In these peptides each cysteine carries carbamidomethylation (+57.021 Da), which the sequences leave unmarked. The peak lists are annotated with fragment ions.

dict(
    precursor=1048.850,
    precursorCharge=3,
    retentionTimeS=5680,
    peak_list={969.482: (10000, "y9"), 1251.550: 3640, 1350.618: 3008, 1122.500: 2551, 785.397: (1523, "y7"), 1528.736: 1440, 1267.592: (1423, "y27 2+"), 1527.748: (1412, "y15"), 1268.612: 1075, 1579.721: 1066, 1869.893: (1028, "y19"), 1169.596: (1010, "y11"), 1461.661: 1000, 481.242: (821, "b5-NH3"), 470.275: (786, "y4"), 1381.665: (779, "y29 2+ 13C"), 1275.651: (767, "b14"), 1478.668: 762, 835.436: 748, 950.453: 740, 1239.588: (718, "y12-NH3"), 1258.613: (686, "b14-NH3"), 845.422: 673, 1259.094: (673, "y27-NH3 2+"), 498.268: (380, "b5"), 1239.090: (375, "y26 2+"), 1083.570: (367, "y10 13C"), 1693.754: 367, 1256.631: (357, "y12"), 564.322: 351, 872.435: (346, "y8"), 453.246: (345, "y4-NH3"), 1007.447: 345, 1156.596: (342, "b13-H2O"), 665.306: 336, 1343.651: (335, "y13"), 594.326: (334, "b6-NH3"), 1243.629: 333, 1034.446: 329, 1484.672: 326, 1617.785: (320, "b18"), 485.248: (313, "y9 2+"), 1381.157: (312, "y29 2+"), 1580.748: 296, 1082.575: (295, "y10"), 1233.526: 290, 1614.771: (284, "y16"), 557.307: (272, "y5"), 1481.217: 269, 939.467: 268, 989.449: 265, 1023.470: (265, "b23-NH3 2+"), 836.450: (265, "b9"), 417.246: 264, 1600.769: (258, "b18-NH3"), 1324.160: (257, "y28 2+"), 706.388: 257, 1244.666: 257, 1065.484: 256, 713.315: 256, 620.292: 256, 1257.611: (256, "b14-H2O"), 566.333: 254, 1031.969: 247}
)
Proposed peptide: IAAQNLGPASGHGTPASSPSSSSLPSPMSPTPR 99%
PTMs: none; Monoisotopic mass: 3143.5306 Da; Matched intensity: 55%; Bonds covered: 17 of 32; Protein match: Palladin (PALLD, Q8WX93); Location: 738-770; Species: Homo sapiens; Neutral mass: 3143.528 Da; Stretches of unproven order: I1-Q4, P8-A9, S10-T14, P15-S17, P19-S20, P27-M28, P30-R33

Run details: The biological source of the sample is Homo sapiens. The sample: material: saphenous vein tissue; clinical group: normal saphenous vein; extract: 4 M guanidine hydrochloride extract. For these spectra the fragmentation method was HCD.